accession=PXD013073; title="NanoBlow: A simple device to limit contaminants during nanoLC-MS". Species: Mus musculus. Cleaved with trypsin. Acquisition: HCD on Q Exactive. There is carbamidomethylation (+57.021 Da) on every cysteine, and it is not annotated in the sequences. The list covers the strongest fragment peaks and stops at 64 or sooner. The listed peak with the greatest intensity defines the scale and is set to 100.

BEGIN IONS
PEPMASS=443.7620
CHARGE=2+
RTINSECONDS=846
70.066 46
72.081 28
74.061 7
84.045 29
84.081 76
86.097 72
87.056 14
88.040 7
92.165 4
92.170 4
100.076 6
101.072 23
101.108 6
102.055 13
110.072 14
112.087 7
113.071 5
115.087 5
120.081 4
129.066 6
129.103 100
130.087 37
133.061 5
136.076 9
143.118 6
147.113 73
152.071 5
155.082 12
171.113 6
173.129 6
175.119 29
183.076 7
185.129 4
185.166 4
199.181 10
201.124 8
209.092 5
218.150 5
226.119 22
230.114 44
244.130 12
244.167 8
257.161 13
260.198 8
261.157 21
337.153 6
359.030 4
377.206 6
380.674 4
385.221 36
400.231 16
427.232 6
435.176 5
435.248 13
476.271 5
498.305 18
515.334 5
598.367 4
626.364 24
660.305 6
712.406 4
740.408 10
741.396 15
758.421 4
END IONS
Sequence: RLDIQNK
Confidence in the match: weak
Identified fragments: Imm-Q-17 at 84.045, Imm-K-17 at 84.081, Imm-L/I at 86.097, Imm-N at 87.056, Imm-D at 88.040, Imm-Q at 101.072, Imm-K at 101.108, Imm-R-17 at 112.087, y1-18 at 129.103, y1-17 at 130.087, y1 at 147.113, y2-17 at 244.130, y2 at 261.157, b3 at 385.221, precursor-17^2+ at 435.248, b4 at 498.305, a5 at 598.367, b5 at 626.364, y6-18 at 712.406, b6 at 740.408